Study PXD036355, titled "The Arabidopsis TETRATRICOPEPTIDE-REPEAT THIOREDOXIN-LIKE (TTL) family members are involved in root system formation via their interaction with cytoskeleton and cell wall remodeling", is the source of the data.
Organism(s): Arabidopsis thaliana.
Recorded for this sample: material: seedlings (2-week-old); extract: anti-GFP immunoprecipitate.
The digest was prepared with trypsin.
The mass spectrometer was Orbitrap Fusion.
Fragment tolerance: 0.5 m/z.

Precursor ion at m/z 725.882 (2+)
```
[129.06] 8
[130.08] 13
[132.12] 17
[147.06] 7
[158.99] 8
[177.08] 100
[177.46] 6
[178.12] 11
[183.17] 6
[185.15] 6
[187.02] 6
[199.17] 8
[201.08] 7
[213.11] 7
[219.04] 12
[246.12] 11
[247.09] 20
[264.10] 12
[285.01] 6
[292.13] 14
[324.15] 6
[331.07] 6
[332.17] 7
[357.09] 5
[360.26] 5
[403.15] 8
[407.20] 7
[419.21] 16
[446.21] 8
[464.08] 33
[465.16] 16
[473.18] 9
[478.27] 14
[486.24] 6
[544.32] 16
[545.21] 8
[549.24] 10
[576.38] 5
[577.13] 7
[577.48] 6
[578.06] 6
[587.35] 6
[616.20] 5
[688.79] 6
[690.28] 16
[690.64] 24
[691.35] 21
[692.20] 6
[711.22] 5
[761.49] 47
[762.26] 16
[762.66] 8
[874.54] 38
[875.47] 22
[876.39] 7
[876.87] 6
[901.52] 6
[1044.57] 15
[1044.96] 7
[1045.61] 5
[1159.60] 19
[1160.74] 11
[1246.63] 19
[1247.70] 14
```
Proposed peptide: (+57.02)-FSDGLIAPDFLAK
Assignment confidence: high
Other possibilities: none
Modified residues: carbamidomethylation on the N-terminus | Elemental formula: C68H103N15O20 | Monoisotopic mass: 1449.7504 Da | Explained intensity: 55% | Bond coverage: 9 of 12 | Order not fixed by the main ion series: A7-D9, L11-A12
Fragment assignments:
m/z 129.06: y1-18
m/z 130.08: y1-17
m/z 147.06: y1
m/z 177.08: a1
m/z 201.08: y2-17
m/z 264.10: a2
m/z 292.13: b2
m/z 331.07: y3
m/z 407.20: b3
m/z 446.21: b4-18
m/z 464.08: b4
m/z 478.27: y4
m/z 549.24: a5
m/z 576.38: y5-17
m/z 577.13: b5
m/z 690.28: y6 or b6
m/z 761.49: y7
m/z 874.54: y8
m/z 875.47: y8+i
m/z 1044.57: y10
m/z 1159.60: y11
m/z 1160.74: y11+i
m/z 1246.63: y12
m/z 1247.70: y12+i